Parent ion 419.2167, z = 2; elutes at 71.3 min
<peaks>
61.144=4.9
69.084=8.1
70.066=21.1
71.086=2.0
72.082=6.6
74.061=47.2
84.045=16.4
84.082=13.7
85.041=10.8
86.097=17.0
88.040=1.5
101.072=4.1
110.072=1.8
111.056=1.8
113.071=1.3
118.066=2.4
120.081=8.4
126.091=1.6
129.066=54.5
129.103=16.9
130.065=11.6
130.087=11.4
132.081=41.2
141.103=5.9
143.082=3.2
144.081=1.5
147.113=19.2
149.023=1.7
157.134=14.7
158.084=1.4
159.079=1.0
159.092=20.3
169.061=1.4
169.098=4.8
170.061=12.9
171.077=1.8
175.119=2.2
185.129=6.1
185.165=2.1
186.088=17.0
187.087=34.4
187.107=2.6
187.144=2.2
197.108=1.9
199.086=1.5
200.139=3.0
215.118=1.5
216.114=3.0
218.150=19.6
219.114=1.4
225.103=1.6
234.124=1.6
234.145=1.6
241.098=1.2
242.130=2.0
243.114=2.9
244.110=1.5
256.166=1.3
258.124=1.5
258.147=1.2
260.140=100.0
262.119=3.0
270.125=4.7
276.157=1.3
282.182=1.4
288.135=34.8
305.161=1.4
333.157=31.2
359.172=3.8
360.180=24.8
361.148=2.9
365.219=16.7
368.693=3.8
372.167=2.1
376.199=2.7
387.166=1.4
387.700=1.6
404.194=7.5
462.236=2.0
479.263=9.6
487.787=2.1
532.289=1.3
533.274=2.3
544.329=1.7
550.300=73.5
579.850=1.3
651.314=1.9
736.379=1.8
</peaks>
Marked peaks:
- a2, 260.140
- y5, 550.300
- a1, 74.061
- b2, 288.135
- int(ANF), 333.157
- y6-NH3++, 360.180
- imm W, 159.092
- y2, 218.150
- y1, 147.113
- int(AN), 186.088
- y1-H2O, 129.103
- y3, 365.219
- imm K-NH3, 84.082
- y1-NH3, 130.087
- y4, 479.263
- imm F, 120.081
- int(ANFA), 404.194
- b2-H2O, 270.125
- b3, 359.172
- y6++, 368.693
- int(NF), 262.119
- y2-H2O, 200.139
- y5-NH3, 533.274
- int(WAN), 372.167
- y4-NH3, 462.236
- y6, 736.379
- int(NF-CO), 234.124
- int(WA), 258.124
- int(FA), 219.114
Peptide: TWANFAK (0.99)
Molecular formula: C40H56N10O10
Precursor mass error: +0.9 ppm
Explained intensity: 59%
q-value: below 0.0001
Species: Mus musculus
Measured neutral mass: 836.419 Da

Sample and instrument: Organism: Mus musculus. The study asks how the mRNA-binding protein CLUH organises mitochondrial metabolism in liver cells in response to nutrients. Label-free proteomics compared primary hepatocytes from liver-specific Cluh knockout mice and wild-type littermates, under basal glucose-rich medium and after 2 h of HBSS starvation. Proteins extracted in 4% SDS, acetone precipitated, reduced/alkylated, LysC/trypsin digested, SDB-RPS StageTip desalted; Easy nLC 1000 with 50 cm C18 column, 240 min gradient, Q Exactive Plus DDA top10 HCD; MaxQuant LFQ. Sample conditions: material: primary hepatocytes; genotype: liver-specific Cluh knockout. Proteolysis: trypsin. Precursors were fragmented using HCD.